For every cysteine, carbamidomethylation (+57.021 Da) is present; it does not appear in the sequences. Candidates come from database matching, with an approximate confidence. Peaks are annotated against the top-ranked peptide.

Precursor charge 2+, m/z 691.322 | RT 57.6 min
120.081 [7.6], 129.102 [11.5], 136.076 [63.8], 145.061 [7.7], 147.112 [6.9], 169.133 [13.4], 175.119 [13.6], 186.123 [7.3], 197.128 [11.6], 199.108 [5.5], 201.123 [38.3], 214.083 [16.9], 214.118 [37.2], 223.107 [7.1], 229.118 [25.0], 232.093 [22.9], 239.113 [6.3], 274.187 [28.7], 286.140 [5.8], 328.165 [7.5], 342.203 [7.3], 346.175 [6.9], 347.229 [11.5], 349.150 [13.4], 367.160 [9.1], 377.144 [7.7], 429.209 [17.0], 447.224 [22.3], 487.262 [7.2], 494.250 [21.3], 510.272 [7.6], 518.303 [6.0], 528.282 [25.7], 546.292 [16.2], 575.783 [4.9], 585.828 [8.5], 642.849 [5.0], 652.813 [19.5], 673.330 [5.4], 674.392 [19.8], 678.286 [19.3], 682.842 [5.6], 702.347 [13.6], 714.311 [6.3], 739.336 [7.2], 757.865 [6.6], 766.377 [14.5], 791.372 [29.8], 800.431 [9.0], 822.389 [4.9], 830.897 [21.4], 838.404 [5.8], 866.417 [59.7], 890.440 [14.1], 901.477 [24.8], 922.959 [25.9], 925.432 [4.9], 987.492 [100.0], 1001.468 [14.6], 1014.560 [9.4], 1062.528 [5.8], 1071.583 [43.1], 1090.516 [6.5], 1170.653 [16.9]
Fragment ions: Y immonium = 136.076; b2 = 145.061; y1 = 175.119; b3-H2O = 214.083; b3 = 232.093; y2 = 274.187; b4-H2O = 377.144; SYPV internal = 447.224; y8 2+ = 494.250; y9 2+ = 575.783; y5 = 678.286; PVICED internal = 714.311; y6 = 791.372; y7 = 890.440; y8 = 987.492
Best hit: SGSYPVICEDVR (prob. 99%)
Modifications: only the fixed ones; Chemical formula: C58H92N16O21S; Theoretical neutral mass: 1380.6344 Da; Bond coverage: 8 of 11; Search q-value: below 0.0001; Observed mass: 1380.629 Da; Order not fixed by the main ion series: S1-G2, C8-D10

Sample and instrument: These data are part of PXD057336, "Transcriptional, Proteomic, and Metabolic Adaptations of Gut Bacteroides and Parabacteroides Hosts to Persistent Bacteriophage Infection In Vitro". For digestion, trypsin was used. Recorded with HCD fragmentation (instrument: Orbitrap Exploris 480).